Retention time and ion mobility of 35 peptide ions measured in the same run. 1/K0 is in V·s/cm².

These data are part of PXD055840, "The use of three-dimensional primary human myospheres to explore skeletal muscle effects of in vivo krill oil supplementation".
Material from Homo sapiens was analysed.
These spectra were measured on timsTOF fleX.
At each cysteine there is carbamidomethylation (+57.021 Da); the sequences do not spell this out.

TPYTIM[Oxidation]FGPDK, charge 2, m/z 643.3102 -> 1/K0 0.908, RT 25.9 min
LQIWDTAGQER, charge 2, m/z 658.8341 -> 1/K0 0.911, RT 25.0 min
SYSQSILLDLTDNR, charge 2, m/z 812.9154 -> 1/K0 1.062, RT 34.9 min
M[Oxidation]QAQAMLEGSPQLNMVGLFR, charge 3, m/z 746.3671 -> 1/K0 0.880, RT 38.5 min
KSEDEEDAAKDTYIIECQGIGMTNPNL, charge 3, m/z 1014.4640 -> 1/K0 1.003, RT 31.4 min
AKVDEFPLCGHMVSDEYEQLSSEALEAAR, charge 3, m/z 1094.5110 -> 1/K0 1.113, RT 35.3 min
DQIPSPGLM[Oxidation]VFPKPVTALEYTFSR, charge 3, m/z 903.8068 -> 1/K0 0.970, RT 39.8 min
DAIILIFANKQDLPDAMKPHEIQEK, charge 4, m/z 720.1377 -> 1/K0 0.942, RT 33.5 min
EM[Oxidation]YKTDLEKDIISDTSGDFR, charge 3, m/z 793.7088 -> 1/K0 0.900, RT 29.0 min
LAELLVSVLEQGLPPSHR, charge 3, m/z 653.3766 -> 1/K0 0.880, RT 41.5 min
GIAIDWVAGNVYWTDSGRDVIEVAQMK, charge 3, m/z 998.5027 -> 1/K0 1.071, RT 41.0 min
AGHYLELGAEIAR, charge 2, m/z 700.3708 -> 1/K0 0.971, RT 24.1 min
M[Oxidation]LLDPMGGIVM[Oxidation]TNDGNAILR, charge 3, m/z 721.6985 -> 1/K0 0.932, RT 35.9 min
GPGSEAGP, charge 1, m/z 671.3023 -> 1/K0 1.076, RT 7.0 min
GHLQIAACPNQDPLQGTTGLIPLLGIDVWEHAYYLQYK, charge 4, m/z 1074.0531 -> 1/K0 1.114, RT 42.0 min
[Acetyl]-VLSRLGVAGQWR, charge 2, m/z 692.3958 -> 1/K0 1.001, RT 28.0 min
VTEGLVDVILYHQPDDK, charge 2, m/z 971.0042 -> 1/K0 1.196, RT 34.1 min
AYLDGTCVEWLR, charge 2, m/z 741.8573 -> 1/K0 0.998, RT 33.2 min
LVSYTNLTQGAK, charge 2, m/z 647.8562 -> 1/K0 0.942, RT 21.4 min
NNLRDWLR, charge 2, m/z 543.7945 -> 1/K0 0.858, RT 23.5 min
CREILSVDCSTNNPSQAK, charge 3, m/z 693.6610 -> 1/K0 0.894, RT 15.5 min
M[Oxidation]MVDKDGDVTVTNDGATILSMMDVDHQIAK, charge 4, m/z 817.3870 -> 1/K0 1.040, RT 34.8 min
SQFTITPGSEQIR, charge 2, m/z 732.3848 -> 1/K0 0.962, RT 23.2 min
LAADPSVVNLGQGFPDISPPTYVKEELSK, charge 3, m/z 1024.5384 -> 1/K0 1.031, RT 37.7 min
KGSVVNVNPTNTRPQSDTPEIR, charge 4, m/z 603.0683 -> 1/K0 0.880, RT 15.8 min
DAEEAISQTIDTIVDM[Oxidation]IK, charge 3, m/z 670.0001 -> 1/K0 0.872, RT 42.1 min
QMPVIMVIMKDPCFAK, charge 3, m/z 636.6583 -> 1/K0 0.886, RT 37.4 min
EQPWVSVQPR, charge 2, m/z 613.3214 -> 1/K0 0.889, RT 22.6 min
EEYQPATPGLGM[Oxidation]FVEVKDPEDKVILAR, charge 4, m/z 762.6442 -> 1/K0 1.007, RT 31.6 min
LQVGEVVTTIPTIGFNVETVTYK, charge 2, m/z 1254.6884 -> 1/K0 1.269, RT 40.9 min
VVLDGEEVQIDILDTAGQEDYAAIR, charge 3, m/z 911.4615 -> 1/K0 1.052, RT 39.7 min
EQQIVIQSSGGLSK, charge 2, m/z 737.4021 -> 1/K0 0.964, RT 19.0 min
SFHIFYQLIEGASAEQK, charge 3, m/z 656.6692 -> 1/K0 0.889, RT 36.0 min
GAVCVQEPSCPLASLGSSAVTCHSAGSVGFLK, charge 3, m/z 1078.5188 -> 1/K0 1.136, RT 33.4 min
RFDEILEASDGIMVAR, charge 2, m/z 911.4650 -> 1/K0 1.104, RT 32.7 min